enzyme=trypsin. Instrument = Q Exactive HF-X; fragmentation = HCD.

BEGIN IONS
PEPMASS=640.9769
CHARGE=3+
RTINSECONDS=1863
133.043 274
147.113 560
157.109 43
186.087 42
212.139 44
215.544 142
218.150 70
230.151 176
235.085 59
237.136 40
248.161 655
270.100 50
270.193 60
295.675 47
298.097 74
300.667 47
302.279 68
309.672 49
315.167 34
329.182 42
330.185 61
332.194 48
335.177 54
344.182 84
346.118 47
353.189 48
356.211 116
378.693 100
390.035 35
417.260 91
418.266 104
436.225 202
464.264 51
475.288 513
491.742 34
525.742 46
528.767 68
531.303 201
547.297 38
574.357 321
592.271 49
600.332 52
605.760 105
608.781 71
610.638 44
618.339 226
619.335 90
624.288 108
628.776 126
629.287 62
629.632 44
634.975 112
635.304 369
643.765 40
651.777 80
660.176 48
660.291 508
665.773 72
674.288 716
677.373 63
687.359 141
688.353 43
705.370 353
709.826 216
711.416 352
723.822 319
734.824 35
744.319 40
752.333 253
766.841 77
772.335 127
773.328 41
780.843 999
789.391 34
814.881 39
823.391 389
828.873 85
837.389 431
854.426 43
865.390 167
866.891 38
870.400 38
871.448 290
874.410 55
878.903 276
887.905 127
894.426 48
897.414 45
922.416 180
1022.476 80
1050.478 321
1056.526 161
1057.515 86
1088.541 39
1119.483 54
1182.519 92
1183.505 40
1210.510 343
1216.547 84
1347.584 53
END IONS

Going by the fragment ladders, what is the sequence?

The neutral mass calculated from the precursor m/z 640.9769 and charge 3+ is 1919.909 Da.

y ions read from the C-terminal end; the starting point is water plus a proton (19.018):
y1 147.113: +128.095 = K
y2 248.161: +101.048 = T
y4 418.266: +170.105 = maybe A + V, or G + L/I; order not shown
y5 475.288: +57.022 = G
y6 574.357: +99.069 = V
y7 711.416: +137.059 = H
y8 871.448: +160.032 = C(+57.02)
y10 1056.526: +185.078 = maybe A + N, or G + Q; order not shown
y11 1216.547: +160.021 = C(+57.02)
What is left from the last y ion to MH+: 704.37 = a stretch that the mass alone does not identify

Starting from a proton (1.007), the b series reads from the N-terminus:
b2 270.193: +269.186 = maybe L/I + R; order not shown
b3 417.260: +147.067 = F
b4 531.303: +114.043 = N
b5 618.339: +87.036 = S
b6 705.370: +87.031 = S
b7 865.390: +160.020 = C(+57.02)
b8 922.416: +57.026 = G
b9 1050.478: +128.062 = Q
b10 1210.510: +160.032 = C(+57.02)

Putting the steps together: (269.186 Da)FNSSC[+57.0215]GQC[+57.0215]HVG(170.105 Da)TK. This is not a full sequence.

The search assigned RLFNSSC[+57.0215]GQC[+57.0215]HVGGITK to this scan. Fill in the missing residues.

- RL: calculated 269.185, observed 269.186
- GI: calculated 170.106, observed 170.105
The peptide's calculated mass is 1919.909 Da.

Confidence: 0.99
Explained peaks:
mz,ion
147.113,y(1)
248.161,y(2)
418.266,y(4)
475.288,y(5)
574.357,y(6)
711.416,y(7)
356.211,y(7)^2+
871.448,y(8)
436.225,y(8)^2+
1056.526,y(10)
528.767,y(10)^2+
1216.547,y(11)
608.781,y(11)^2+
270.193,b(2)
417.260,b(3)
531.303,b(4)
618.339,b(5)
309.672,b(5)^2+
705.370,b(6)
353.189,b(6)^2+
865.390,b(7)
922.416,b(8)
1050.478,b(9)
525.742,b(9)^2+
1210.510,b(10)
605.760,b(10)^2+
674.288,b(11)^2+
723.822,b(12)^2+
752.333,b(13)^2+
780.843,b(14)^2+
837.389,b(15)^2+
887.905,b(16)^2+
230.151,y(2)-18
854.426,y(8)-17
491.742,y(9)-17^2+
744.319,y(14)-17^2+
600.332,b(5)-18
300.667,b(5)-18^2+
687.359,b(6)-18
344.182,b(6)-18^2+
665.773,b(11)-17^2+
772.335,b(14)-17^2+
828.873,b(15)-17^2+
878.903,b(16)-18^2+
677.373,a(6)
894.426,a(8)
1182.519,a(10)
634.975,precursor-18^3+
635.304,precursor-17^3+
186.087,int. GQ
237.136,int. HV
270.100,int. C[+57.0215]H-28
298.097,int. C[+57.0215]H
329.182,int. GGIT
346.118,int. C[+57.0215]GQ
133.043,immonium C(cam)